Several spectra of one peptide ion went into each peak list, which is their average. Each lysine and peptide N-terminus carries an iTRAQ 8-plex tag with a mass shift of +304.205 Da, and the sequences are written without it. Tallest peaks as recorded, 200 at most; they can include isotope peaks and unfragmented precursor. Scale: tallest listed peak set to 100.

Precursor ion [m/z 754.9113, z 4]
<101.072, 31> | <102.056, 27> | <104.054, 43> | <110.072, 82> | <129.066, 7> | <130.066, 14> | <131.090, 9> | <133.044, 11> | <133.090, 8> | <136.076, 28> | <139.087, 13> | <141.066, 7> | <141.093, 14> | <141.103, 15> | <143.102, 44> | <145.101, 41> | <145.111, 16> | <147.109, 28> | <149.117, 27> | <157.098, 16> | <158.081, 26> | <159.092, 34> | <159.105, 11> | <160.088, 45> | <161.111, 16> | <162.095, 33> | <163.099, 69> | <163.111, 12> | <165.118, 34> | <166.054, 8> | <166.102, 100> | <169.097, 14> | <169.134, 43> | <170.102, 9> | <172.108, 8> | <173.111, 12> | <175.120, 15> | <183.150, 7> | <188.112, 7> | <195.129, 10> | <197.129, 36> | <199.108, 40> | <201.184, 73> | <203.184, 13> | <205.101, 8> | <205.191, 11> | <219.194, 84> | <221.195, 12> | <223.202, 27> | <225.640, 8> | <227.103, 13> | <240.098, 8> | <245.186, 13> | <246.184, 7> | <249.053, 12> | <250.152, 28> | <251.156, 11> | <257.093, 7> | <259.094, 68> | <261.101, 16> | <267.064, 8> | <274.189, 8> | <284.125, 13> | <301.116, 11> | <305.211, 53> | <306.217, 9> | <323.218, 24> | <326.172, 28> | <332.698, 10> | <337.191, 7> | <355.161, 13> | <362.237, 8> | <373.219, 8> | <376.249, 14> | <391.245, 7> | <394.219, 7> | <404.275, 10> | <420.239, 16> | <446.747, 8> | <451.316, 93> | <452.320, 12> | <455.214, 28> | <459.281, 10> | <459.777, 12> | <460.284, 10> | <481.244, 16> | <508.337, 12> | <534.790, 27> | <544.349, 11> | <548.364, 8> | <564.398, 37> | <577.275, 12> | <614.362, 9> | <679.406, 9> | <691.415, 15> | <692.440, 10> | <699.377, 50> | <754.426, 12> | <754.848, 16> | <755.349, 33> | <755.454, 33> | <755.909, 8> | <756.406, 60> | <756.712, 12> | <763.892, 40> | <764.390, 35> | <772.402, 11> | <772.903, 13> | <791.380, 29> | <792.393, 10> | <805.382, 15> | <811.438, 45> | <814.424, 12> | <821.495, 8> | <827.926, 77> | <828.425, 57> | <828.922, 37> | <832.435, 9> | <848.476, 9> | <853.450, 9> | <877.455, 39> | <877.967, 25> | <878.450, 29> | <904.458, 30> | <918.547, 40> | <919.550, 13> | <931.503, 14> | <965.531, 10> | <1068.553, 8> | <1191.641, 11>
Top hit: DALNNVHITDEQVLMTPEQLK
Certainty: firm
Modifications: only the fixed ones
Explained intensity: 32%
Bonds covered: 13 of 20
Species: Escherichia coli
Residues whose order the peaks leave open: A2-N5, I8-D10, L14-T16
Annotation: 101.072 (immonium Q), 102.056 (immonium E), 104.054 (immonium M), 110.072 (immonium H), 274.189 (y2-17^2+), 305.211 (whole tag), 306.217 (whole tag iso1), 355.161 (PEQ internal), 420.239 (b1), 451.316 (y1), 452.320 (y1 iso1), 459.777 (y5^2+), 460.284 (y5^2+ iso1), 534.790 (b7^2+), 564.398 (y2), 692.440 (y3), 699.377 (b10^2+), 763.892 (b11^2+), 764.390 (b11^2+ iso1), 814.424 (b5-18), 821.495 (y4), 827.926 (b12^2+), 828.425 (b12^2+ iso1), 828.922 (b12^2+ iso2), 832.435 (b5), 877.455 (b13^2+), 877.967 (b13^2+ iso1), 918.547 (y5), 919.550 (y5 iso1), 931.503 (b6), 1068.553 (b7)

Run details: Sample organism: Escherichia coli. Fragmentation technique: HCD.